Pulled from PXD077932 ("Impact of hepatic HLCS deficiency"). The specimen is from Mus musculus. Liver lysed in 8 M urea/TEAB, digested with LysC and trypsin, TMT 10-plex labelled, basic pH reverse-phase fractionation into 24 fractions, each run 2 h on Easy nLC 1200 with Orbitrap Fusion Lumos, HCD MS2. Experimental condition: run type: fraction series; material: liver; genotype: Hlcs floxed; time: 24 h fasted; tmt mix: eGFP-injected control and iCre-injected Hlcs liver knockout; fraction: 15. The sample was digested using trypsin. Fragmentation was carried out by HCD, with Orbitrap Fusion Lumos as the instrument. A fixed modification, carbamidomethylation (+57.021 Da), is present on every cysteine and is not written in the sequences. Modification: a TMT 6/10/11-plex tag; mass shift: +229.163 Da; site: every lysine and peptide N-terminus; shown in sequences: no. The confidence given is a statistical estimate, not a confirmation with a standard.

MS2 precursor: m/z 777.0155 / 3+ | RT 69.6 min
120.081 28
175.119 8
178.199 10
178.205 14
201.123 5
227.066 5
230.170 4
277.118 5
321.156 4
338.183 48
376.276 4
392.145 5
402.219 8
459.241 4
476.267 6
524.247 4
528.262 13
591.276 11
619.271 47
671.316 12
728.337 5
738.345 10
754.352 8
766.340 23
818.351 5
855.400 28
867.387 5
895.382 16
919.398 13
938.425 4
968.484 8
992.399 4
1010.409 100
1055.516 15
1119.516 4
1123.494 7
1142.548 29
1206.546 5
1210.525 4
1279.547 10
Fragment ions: y1 +R 175.119 | y2 +Y 338.183 | y4 +AD 524.247 | y5 +F 671.316 | y6 +M[Oxidation] 818.351 | y7 +T 919.398 | y9 +SI 1119.516 | y10 +S 1206.546 | b2 +GD 402.219 | b3 +G 459.241 | b4 +C 619.271 | b5 +F 766.340 | b6 +E 895.382 | b7 +D 1010.409 | b8 +I 1123.494 | b9 +S 1210.525 | y2-17 321.156 | y6-64 754.352 | y7-64 855.400 | y8-64 968.484 | y9-64 1055.516 | y10-64 1142.548 | b7-18 992.399 | b10-18 1279.547 | a4 591.276 | a5 738.345 | a6 867.387 | int. IS 201.123 | int. FE 277.118 | int. FED 392.145 | F immonium 120.081 | intact tag 230.170
Candidates, best first:
1) GDGCFEDISSITM[Oxidation]FADYR (99%)
Chemical formula: C97[13C]4H150N23[15N]O35S2; Calculated mass: 2328.0241 Da; Cleavages seen: 14 of 17; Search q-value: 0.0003; Source protein: Queuosine 5'-phosphate N-glycosylase/hydrolase (QNG1, G3X8U3); Residues: 222-239; Order not shown by the fragments: G1-D2, S10-I11, A15-D16